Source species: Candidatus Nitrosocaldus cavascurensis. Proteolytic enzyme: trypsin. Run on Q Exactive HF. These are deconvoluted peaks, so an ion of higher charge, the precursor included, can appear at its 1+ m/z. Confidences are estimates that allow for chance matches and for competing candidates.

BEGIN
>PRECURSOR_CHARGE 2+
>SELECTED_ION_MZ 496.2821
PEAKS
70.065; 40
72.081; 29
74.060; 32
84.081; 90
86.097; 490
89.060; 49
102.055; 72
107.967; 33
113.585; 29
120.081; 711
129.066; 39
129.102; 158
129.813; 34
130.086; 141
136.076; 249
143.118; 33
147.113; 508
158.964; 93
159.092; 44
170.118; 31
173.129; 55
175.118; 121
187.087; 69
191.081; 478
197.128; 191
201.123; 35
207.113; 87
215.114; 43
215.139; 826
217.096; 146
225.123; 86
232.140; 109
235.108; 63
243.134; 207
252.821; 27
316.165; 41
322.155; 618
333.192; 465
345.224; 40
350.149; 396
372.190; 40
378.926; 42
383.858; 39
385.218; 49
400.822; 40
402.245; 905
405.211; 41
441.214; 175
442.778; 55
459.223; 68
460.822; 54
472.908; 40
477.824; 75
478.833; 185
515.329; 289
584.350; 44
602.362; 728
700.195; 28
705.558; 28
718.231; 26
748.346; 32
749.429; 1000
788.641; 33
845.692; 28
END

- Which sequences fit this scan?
  #1 EIFSIGIGR [confident, 99%]

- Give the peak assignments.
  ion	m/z
y(7)+	749.429
y(4)+	402.245
a(2)+	215.139
y(6)+	602.362
imm. F	120.081
imm. L/I	86.097
y(5)+	515.329
b(2)+	243.134
internal-FS-H2O	217.096
y(1)+	175.118
y(2)+	232.140
internal-FS-CO	207.113
b(2)-H2O+	225.123
a(1)+	102.055
b(4)-H2O+	459.223
internal-FS	235.108
internal-SI-CO	173.129
y(4)-NH3+	385.218
y(6)-H2O+	584.350
y(2)-NH3+	215.114
internal-FSIG	405.211
y(3)+	345.224
b(3)-H2O+	372.190
internal-SI	201.123

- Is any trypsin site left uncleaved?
  None present.

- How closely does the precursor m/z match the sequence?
  Against the calculated m/z of 496.2822, the error is -0.2 ppm.

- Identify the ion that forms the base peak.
  m/z 749.429 is labelled y(7)+, which refers to the last 7 residues (FSIGIGR), charge 1+.

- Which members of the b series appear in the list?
  b2.